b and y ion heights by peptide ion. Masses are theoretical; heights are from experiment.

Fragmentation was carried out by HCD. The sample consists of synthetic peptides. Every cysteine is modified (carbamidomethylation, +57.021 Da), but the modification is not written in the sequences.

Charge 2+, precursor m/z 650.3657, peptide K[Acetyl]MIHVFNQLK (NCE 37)
```
1. mz 147.113 abund 10000 [y1]
2. mz 260.197 abund 4299 [y2]
3. mz 302.153 abund 5098 [b2]
4. mz 415.237 abund 1500 [b3]
5. mz 443.251 abund 3201 [y7^2]
6. mz 456.742 abund 3501 [b7^2]
7. mz 502.298 abund 1200 [y4]
8. mz 552.296 abund 5098 [b4]
9. mz 649.367 abund 4399 [y5]
10. mz 651.365 abund 4399 [b5]
11. mz 748.435 abund 2700 [y6]
12. mz 798.433 abund 1899 [b6]
13. mz 885.494 abund 3601 [y7]
14. mz 912.476 abund 3999 [b7]
15. mz 1040.535 abund 3401 [b8]
```

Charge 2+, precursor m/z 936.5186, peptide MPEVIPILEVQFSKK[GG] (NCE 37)
```
1. mz 229.101 abund 1801 [b2]
2. mz 261.156 abund 1801 [y1]
3. mz 358.143 abund 10000 [b3]
4. mz 389.251 abund 1801 [y2]
5. mz 457.212 abund 6201 [b4]
6. mz 476.283 abund 1801 [y3]
7. mz 570.296 abund 900 [b5]
8. mz 623.351 abund 2600 [y4]
9. mz 751.410 abund 1400 [y5]
10. mz 850.478 abund 1300 [y6]
11. mz 979.521 abund 900 [y7]
12. mz 1092.605 abund 1200 [y8]
13. mz 1205.689 abund 400 [y9]
14. mz 1302.742 abund 5400 [y10]
15. mz 1415.826 abund 600 [y11]
16. mz 1514.894 abund 300 [y12]
```

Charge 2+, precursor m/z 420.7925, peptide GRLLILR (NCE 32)
```
1. mz 175.119 abund 10000 [y1]
2. mz 214.130 abund 1600 [b2]
3. mz 288.203 abund 5898 [y2]
4. mz 327.214 abund 800 [b3]
5. mz 392.282 abund 1100 [y6^2]
6. mz 401.287 abund 9302 [y3]
7. mz 440.298 abund 1200 [b4]
8. mz 514.371 abund 3799 [y4]
9. mz 553.382 abund 2100 [b5]
10. mz 627.455 abund 2600 [y5]
11. mz 666.466 abund 1100 [b6]
```

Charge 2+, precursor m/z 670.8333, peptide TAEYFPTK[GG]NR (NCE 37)
```
1. mz 173.092 abund 3601 [b2]
2. mz 175.119 abund 1100 [y1]
3. mz 289.162 abund 300 [y2]
4. mz 302.135 abund 2900 [b3]
5. mz 365.204 abund 900 [y5^2]
6. mz 438.738 abund 100 [y6^2]
7. mz 465.198 abund 300 [b4]
8. mz 531.300 abund 400 [y3]
9. mz 632.347 abund 800 [y4]
10. mz 729.400 abund 10000 [y5]
11. mz 876.469 abund 3799 [y6]
12. mz 1039.532 abund 2000 [y7]
13. mz 1168.575 abund 800 [y8]
```

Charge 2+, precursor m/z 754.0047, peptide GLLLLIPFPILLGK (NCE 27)
```
1. mz 171.113 abund 400 [b2]
2. mz 204.134 abund 300 [y2]
3. mz 284.197 abund 3101 [b3]
4. mz 317.218 abund 200 [y3]
5. mz 397.281 abund 3501 [b4]
6. mz 430.302 abund 300 [y4]
7. mz 442.784 abund 200 [y8^2]
8. mz 499.326 abund 100 [y9^2]
9. mz 510.365 abund 4199 [b5]
10. mz 623.449 abund 1200 [b6]
11. mz 640.439 abund 1100 [y6]
12. mz 787.508 abund 200 [y7]
13. mz 884.560 abund 10000 [y8]
14. mz 997.644 abund 3201 [y9]
15. mz 1110.729 abund 1899 [y10]
16. mz 1223.813 abund 600 [y11]
```

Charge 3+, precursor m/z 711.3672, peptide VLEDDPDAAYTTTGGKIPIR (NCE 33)
```
1. mz 175.119 abund 1500 [y1]
2. mz 213.160 abund 6401 [b2]
3. mz 342.202 abund 500 [b3]
4. mz 370.742 abund 200 [y7^2]
5. mz 385.256 abund 6602 [y3]
6. mz 421.266 abund 400 [y8^2]
7. mz 457.229 abund 400 [b4]
8. mz 471.790 abund 600 [y9^2]
9. mz 498.340 abund 1600 [y4]
10. mz 522.314 abund 1100 [y10^2]
11. mz 572.256 abund 400 [b5]
12. mz 603.846 abund 1600 [y11^2]
13. mz 626.435 abund 400 [y5]
14. mz 639.364 abund 1500 [y12^2]
15. mz 674.883 abund 2400 [y13^2]
16. mz 683.456 abund 1000 [y6]
17. mz 732.396 abund 1100 [y14^2]
18. mz 740.478 abund 3501 [y7]
19. mz 780.923 abund 10000 [y15^2]
20. mz 838.436 abund 1400 [y16^2]
21. mz 841.525 abund 3401 [y8]
22. mz 895.950 abund 1700 [y17^2]
23. mz 942.573 abund 4299 [y9]
24. mz 960.471 abund 2100 [y18^2]
25. mz 1017.013 abund 500 [y19^2]
26. mz 1043.621 abund 7300 [y10]
27. mz 1206.684 abund 6099 [y11]
28. mz 1277.721 abund 2900 [y12]
29. mz 1348.758 abund 900 [y13]
30. mz 1463.785 abund 600 [y14]
31. mz 1560.838 abund 200 [y15]
```

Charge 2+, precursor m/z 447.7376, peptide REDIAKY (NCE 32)
```
1. mz 182.081 abund 1801 [y1]
2. mz 286.151 abund 300 [b2]
3. mz 293.153 abund 500 [b5^2]
4. mz 310.176 abund 1400 [y2]
5. mz 381.213 abund 200 [y3]
6. mz 401.178 abund 7002 [b3]
7. mz 514.262 abund 5898 [b4]
8. mz 585.299 abund 10000 [b5]
9. mz 713.394 abund 2200 [b6]
```

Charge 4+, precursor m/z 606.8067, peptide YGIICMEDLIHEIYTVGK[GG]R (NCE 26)
```
1. mz 221.092 abund 900 [b2]
2. mz 237.643 abund 600 [y3^2]
3. mz 287.177 abund 1400 [y4^2]
4. mz 334.176 abund 1500 [b3]
5. mz 337.701 abund 800 [y5^2]
6. mz 417.257 abund 600 [y2]
7. mz 447.260 abund 700 [b4]
8. mz 474.278 abund 10000 [y3]
9. mz 573.347 abund 3501 [y4]
10. mz 608.825 abund 600 [y9^2]
11. mz 659.989 abund 1000 [y15^3]
12. mz 674.394 abund 2100 [y5]
13. mz 697.684 abund 1400 [y16^3]
14. mz 737.839 abund 1899 [b12^2]
15. mz 738.331 abund 1899 [b6]
16. mz 779.423 abund 1000 [y12^2]
17. mz 794.381 abund 3301 [b13^2]
18. mz 843.944 abund 1000 [y13^2]
19. mz 875.913 abund 1801 [b14^2]
20. mz 909.464 abund 1600 [y14^2]
21. mz 926.436 abund 1899 [b15^2]
22. mz 989.480 abund 1200 [y15^2]
```

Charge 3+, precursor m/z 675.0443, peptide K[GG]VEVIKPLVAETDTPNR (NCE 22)
```
1. mz 175.119 abund 200 [y1]
2. mz 342.214 abund 3501 [b2]
3. mz 352.172 abund 200 [y6^2]
4. mz 386.215 abund 1200 [y3]
5. mz 452.212 abund 300 [y8^2]
6. mz 454.782 abund 300 [b7^2]
7. mz 471.256 abund 1400 [b3]
8. mz 487.262 abund 2800 [y4]
9. mz 501.746 abund 200 [y9^2]
10. mz 511.324 abund 700 [b8^2]
11. mz 558.288 abund 200 [y10^2]
12. mz 560.858 abund 1801 [b9^2]
13. mz 570.325 abund 1300 [b4]
14. mz 596.377 abund 1700 [b10^2]
15. mz 602.289 abund 1899 [y5]
16. mz 606.815 abund 2300 [y11^2]
17. mz 660.898 abund 2000 [b11^2]
18. mz 670.862 abund 1700 [y12^2]
19. mz 683.409 abund 2900 [b5]
20. mz 703.337 abund 3401 [y6]
21. mz 711.422 abund 700 [b12^2]
22. mz 727.404 abund 1500 [y13^2]
23. mz 768.935 abund 2100 [b13^2]
24. mz 776.938 abund 1801 [y14^2]
25. mz 811.504 abund 600 [b6]
26. mz 819.459 abund 600 [b14^2]
27. mz 832.380 abund 2500 [y7]
28. mz 841.460 abund 10000 [y15^2]
29. mz 890.994 abund 1000 [y16^2]
30. mz 903.417 abund 3899 [y8]
31. mz 1002.485 abund 1100 [y9]
32. mz 1021.640 abund 200 [b8]
33. mz 1115.569 abund 300 [y10]
34. mz 1120.709 abund 400 [b9]
35. mz 1191.746 abund 300 [b10]
36. mz 1212.622 abund 1100 [y11]
```

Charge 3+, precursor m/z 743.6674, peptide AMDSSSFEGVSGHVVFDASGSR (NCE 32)
```
1. mz 175.119 abund 2000 [y1]
2. mz 203.085 abund 5298 [b2]
3. mz 318.112 abund 4600 [b3]
4. mz 406.204 abund 1200 [y4]
5. mz 477.242 abund 8101 [y5]
6. mz 537.770 abund 2500 [y10^2]
7. mz 592.269 abund 3301 [y6]
8. mz 609.797 abund 3000 [y12^2]
9. mz 687.842 abund 5698 [y14^2]
10. mz 739.337 abund 8198 [y7]
11. mz 752.363 abund 4500 [y15^2]
12. mz 825.897 abund 4600 [y16^2]
13. mz 838.405 abund 9902 [y8]
14. mz 869.413 abund 4099 [y17^2]
15. mz 912.929 abund 3401 [y18^2]
16. mz 937.474 abund 6201 [y9]
17. mz 956.445 abund 3301 [y19^2]
18. mz 1013.959 abund 7598 [y20^2]
19. mz 1074.533 abund 3701 [y10]
20. mz 1131.554 abund 5000 [y11]
21. mz 1218.586 abund 10000 [y12]
22. mz 1317.655 abund 1000 [y13]
23. mz 1374.676 abund 3701 [y14]
24. mz 1503.719 abund 2300 [y15]
```

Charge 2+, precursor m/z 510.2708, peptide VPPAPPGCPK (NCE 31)
```
1. mz 147.113 abund 300 [y1]
2. mz 197.128 abund 2300 [b2]
3. mz 244.166 abund 300 [y2]
4. mz 294.181 abund 300 [b3]
5. mz 328.165 abund 2300 [y6^2]
6. mz 365.218 abund 400 [b4]
7. mz 412.210 abund 900 [y8^2]
8. mz 460.737 abund 10000 [y9^2]
9. mz 558.270 abund 800 [y5]
10. mz 655.323 abund 6802 [y6]
11. mz 726.360 abund 1000 [y7]
12. mz 823.413 abund 7700 [y8]
13. mz 920.466 abund 200 [y9]
```